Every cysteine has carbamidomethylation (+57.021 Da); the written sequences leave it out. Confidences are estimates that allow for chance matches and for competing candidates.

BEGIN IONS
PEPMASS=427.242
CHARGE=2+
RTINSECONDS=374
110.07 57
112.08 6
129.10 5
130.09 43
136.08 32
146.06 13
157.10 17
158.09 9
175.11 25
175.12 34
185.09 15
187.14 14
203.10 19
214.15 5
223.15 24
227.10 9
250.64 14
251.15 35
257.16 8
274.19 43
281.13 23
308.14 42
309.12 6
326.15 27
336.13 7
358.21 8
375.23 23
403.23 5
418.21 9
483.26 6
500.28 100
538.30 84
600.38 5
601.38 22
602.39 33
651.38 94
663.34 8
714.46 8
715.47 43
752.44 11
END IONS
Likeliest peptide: TTLYTVR
Posterior probability: 99%
Mods: none
Molecular formula: C38H64N10O12
Monoisotopic mass: 852.4705 Da
Order not fixed by the main ion series: none
Peak labels: immonium Y (136.08), y1-NH3 (158.09), a2 (175.11), y1 (175.12), b2-H2O (185.09), b2 (203.10), y2-NH3 (257.16), y2 (274.19), y3-NH3 (358.21), y3 (375.23), y4 (538.30), y5 (651.38), y6 (752.44)

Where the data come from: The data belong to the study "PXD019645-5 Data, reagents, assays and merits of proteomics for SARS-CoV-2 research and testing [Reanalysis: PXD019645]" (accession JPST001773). The protease used was trypsin. Which instrument? Orbitrap Fusion Lumos.